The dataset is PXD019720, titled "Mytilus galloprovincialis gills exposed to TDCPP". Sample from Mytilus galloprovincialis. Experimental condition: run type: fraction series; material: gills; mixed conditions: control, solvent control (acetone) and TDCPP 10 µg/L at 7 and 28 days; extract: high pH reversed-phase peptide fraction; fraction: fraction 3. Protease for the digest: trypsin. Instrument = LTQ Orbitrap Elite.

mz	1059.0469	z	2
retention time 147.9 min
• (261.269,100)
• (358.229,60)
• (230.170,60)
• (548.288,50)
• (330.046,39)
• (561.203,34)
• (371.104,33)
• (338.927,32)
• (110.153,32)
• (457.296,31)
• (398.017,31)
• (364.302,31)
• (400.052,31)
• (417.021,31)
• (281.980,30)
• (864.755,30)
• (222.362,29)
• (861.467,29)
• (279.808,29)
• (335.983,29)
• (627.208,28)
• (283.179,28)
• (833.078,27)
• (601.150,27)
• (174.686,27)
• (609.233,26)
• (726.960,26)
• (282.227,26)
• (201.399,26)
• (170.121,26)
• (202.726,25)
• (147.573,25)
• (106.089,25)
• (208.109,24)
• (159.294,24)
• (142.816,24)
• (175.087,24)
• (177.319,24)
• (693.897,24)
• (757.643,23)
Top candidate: (tmt)-QVIGDQNQTIQDLMER, 0.60
Peak assignments: 230.17 (intact tag), 358.23 (b1), 457.30 (b2), 548.29 (y4)